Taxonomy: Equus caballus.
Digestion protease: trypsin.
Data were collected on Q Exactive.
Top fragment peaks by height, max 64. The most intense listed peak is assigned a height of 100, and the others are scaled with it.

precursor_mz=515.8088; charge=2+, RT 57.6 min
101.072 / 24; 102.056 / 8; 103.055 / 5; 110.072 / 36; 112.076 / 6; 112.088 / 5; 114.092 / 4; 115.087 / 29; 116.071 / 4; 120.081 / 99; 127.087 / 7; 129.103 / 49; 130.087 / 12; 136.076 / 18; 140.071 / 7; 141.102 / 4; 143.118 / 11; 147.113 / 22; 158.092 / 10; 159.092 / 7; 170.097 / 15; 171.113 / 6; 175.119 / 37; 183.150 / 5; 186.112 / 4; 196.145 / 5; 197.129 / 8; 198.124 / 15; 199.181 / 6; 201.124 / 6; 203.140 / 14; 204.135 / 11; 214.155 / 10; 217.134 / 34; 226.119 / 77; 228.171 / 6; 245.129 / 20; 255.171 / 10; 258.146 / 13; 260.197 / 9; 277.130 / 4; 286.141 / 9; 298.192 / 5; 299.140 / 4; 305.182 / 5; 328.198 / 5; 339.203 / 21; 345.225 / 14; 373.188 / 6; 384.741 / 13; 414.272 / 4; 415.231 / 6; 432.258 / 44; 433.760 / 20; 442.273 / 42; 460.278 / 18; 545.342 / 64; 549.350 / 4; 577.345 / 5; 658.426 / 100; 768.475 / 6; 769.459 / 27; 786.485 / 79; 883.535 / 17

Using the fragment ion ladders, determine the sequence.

Precursor m/z = 515.8088, charge = 2+, neutral mass = 1029.603 Da.

y ions in order from the C-terminus, measured from water plus a proton (19.018):
y1 175.119: +156.101 = R
y3 345.225: +170.106 = a gap that fits A + V, or G + L/I (order open)
y4 432.258: +87.033 = S
y5 545.342: +113.084 = L/I
y6 658.426: +113.084 = L/I
y7 786.485: +128.059 = Q
y8 883.535: +97.050 = P
From the last y ion to the intact peptide (MH+): 147.08 = F

Here is the b series, read from the N-terminus and starting from a proton (1.007):
b2 245.129: +244.122 = a gap that fits F + P, or L/I + M (order open)
b3 373.188: +128.059 = Q

The steps fix FPQLLS[gap 170.106]R, where a mass stands for residues that they leave open. L is written for L/I.

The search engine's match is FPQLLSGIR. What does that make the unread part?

170.106: GI, 170.106 by calculation
The peptide's calculated mass is 1029.597 Da.

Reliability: firm
Fragment ions: 175.119 y1; 345.225 y3; 432.258 y4; 545.342 y5; 658.426 y6; 786.485 y7; 883.535 y8; 442.273 y8++; 245.129 b2; 373.188 b3; 158.092 y1-NH3; 328.198 y3-NH3; 415.231 y4-NH3; 768.475 y7-H2O; 769.459 y7-NH3; 384.741 y7-H2O++; 433.760 y8-NH3++; 217.134 a2; 143.118 internal-GI-CO; 171.113 internal-GI; 198.124 internal-PQ-CO; 201.124 internal-LS; 226.119 internal-PQ; 258.146 internal-LSG; 339.203 internal-PQL; 101.072 immonium Q; 112.088 immonium R-NH3; 120.081 immonium F